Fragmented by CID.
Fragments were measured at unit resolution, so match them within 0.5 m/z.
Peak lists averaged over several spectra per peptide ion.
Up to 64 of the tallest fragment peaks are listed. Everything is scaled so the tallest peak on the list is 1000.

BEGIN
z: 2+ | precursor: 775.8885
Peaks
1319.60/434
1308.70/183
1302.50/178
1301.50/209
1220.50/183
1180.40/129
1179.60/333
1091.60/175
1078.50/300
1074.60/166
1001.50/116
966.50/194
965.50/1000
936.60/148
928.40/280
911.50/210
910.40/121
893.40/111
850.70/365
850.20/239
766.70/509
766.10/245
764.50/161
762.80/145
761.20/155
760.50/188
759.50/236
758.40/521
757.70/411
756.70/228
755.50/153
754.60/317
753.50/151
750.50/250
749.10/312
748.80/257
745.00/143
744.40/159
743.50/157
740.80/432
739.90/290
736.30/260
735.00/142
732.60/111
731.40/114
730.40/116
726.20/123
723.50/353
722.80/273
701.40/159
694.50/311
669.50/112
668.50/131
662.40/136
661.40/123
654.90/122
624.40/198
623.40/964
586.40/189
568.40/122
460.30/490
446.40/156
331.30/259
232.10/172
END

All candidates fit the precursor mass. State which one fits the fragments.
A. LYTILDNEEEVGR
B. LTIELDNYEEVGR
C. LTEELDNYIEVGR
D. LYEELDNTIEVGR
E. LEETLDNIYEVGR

E. Matched b and y ions stand at 6 for A, 7 for B, 13 for C, 6 for D and 17 for E.

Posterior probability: 99%
Labelled peaks: 965.50 = y8 | 623.40 = y5 | 766.70 = p-H2O(2+) | 460.30 = y4 | 1319.60 = b11 | 850.70 = y7 | 1179.60 = y10 | 1078.50 = y9 | 928.40 = b8 | 736.30 = y6 | 331.30 = y3 | 911.50 = b8-NH3 | 1301.50 = b11-H2O | 624.40 = y5 iso1 | 966.50 = y8 iso1 | 586.40 = b5 | 1220.50 = b10 | 1308.70 = y11 | 1302.50 = b11-H2O iso1 | 1091.60 = b9 | 232.10 = y2 | 701.40 = b6 | 1180.40 = y10 iso1 | 654.90 = y11(2+) | 568.40 = b5-H2O | 910.40 = b8-H2O